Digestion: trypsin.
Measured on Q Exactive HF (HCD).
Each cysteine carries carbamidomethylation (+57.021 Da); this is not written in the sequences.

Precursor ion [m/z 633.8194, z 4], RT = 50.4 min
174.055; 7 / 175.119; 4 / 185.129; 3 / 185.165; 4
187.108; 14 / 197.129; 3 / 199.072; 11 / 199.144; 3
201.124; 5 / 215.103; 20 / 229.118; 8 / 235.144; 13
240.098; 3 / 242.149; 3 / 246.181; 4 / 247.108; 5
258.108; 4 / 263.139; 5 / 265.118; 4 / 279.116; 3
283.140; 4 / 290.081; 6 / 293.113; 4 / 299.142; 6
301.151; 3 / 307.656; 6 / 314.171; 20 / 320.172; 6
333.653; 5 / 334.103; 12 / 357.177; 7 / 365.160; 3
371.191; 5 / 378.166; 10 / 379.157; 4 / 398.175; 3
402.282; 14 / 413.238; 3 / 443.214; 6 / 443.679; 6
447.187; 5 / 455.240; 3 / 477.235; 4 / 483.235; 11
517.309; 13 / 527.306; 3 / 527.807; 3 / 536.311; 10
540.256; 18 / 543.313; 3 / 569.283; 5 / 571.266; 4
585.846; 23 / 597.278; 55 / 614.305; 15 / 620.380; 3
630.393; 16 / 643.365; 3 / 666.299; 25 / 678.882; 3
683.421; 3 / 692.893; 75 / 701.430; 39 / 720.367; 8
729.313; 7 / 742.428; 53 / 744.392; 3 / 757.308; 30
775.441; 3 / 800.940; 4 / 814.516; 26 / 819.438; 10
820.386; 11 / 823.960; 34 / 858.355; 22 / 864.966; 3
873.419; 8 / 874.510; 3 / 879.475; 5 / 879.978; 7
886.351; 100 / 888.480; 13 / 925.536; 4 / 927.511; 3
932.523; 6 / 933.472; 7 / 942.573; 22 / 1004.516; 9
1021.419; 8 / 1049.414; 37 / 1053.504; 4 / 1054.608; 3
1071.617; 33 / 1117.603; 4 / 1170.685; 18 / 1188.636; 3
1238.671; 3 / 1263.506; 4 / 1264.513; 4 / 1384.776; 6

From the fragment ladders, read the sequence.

With m/z 633.8194 and charge 4+, the precursor has a neutral mass of 2531.248 Da.

Series: y; read from: C-terminus; start: water plus a proton (19.018):
y2 246.181: +227.163 = tentatively K + V, order unknown
y3 402.282: +156.101 = R
y4 517.309: +115.027 = D
y5 630.393: +113.084 = L/I
y6 701.430: +71.037 = A
y7 814.516: +113.086 = L/I
y8 942.573: +128.057 = Q
y9 1071.617: +129.044 = E
y10 1170.685: +99.068 = V
y12 1384.776: +214.091 = tentatively D + V, order unknown
Mass difference, last y ion to MH+: 1147.48 = residues not identified by this step

b ladder, starting at 1.007 for a proton, read from the N-terminus:
b2 320.172: +319.165 = tentatively R + Y, order unknown
b3 483.235: +163.063 = Y
b4 540.256: +57.021 = G
b5 597.278: +57.022 = G
b6 757.308: +160.030 = C(+57.02)
b7 886.351: +129.043 = E
b8 1049.414: +163.063 = Y
b10 1263.506: +214.092 = tentatively D + V, order unknown

Given the precursor mass, the b ion at 1049.414 and the y ion at 1384.776 break bonds that are 99.07 apart: V
Given the precursor mass, the b ion at 1263.506 and the y ion at 1384.776 break bonds that are 115.02 apart: D
Given the precursor mass, the b ion at 1263.506 and the y ion at 1170.685 break bonds that are 99.07 apart: V

The steps fix {319.165}YGGCEYVDVVEQLALDR{227.163}, where a mass stands for residues that they leave open. L = Leu or Ile.

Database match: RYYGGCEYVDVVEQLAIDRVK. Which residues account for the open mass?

319.165 = RY (calculated 319.164)
227.163 = VK (calculated 227.163)
Whole peptide: calculated 2531.248 Da, measured 2531.248.

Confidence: 99%
Explained peaks: {"y2": 246.181, "y3": 402.282, "y4": 517.309, "y5": 630.393, "y6": 701.430, "y7": 814.516, "y8": 942.573, "y9": 1071.617, "y9 2+": 536.311, "y10": 1170.685, "y10 2+": 585.846, "y12": 1384.776, "y12 2+": 692.893, "y13 2+": 742.428, "y14 2+": 823.960, "y15 2+": 888.480, "b2": 320.172, "b3": 483.235, "b4": 540.256, "b5": 597.278, "b5 2+": 299.142, "b6": 757.308, "b6 2+": 379.157, "b7": 886.351, "b7 2+": 443.679, "b8": 1049.414, "b10": 1263.506, "y6-H2O": 683.421, "y9-H2O 2+": 527.306, "y15-H2O 2+": 879.475, "a3": 455.240, "a5": 569.283, "a6": 729.313, "a7": 858.355, "a8": 1021.419, "internal LA": 185.129, "internal VD-CO": 187.108, "internal VV": 199.144, "internal VE-CO": 201.124, "internal VD": 215.103, "internal VE": 229.118, "internal YV-CO": 235.144, "internal EQ-H2O": 240.098, "internal QL": 242.149, "internal EQ": 258.108, "internal YV": 263.139, "internal EY-CO": 265.118, "internal CE": 290.081, "internal EY": 293.113, "internal VDV": 314.171, "internal VEQ": 357.177, "internal EQL": 371.191, "internal YVD": 378.166, "internal VDVV": 413.238, "internal DVVE": 443.214, "internal YVDV": 477.235, "y9-H2O 2+ M+1": 527.807, "y15-H2O 2+ M+1": 879.978, "b10 M+1": 1264.513}